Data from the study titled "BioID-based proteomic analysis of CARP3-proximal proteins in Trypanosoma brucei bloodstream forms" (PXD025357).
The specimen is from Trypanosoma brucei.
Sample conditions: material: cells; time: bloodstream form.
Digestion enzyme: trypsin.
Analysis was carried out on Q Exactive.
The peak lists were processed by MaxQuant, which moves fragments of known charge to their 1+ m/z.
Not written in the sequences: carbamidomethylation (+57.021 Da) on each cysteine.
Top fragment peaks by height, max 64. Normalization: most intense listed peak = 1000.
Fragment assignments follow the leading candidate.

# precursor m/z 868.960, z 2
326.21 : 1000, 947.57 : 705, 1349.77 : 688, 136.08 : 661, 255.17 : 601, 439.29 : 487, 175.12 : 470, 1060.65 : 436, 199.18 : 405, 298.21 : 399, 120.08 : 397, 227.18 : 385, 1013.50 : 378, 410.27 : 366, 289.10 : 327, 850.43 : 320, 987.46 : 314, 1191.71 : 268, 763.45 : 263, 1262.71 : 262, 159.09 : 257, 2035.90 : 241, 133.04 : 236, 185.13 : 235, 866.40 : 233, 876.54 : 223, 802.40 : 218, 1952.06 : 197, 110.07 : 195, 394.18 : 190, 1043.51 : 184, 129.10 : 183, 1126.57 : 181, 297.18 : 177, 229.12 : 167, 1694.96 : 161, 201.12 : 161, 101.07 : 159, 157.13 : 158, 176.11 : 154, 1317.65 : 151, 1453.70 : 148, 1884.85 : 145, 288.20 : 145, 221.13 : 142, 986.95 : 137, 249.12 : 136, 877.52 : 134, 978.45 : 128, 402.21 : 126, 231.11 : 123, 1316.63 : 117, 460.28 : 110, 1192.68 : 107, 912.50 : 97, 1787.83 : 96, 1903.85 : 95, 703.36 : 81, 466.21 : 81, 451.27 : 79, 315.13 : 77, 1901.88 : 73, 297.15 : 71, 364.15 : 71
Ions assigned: a2 101.07, immonium C(cam) 133.04, immonium Y 136.08, y1 175.12, y2 288.20, b3 289.10, int LAI 298.21, y3 451.27, y6 763.45, y7 876.54, y8 947.57, y9 1060.65, y10 1191.71, y11 1262.71, y12 1349.77
Assignment: AGCVSAMLAIAQLYLR 0.99
Theoretical neutral mass: 1735.9113 Da
Explained intensity: 34%
Bonds covered: 11 of 15
Protein: CS domain-containing protein (Tb11.01.3290, Q383D2)
Position in protein: 394-409
Protein's organism: Trypanosoma brucei
Measured neutral mass: 1735.905 Da
Residues the ladder does not order: A1-C3, A11-L13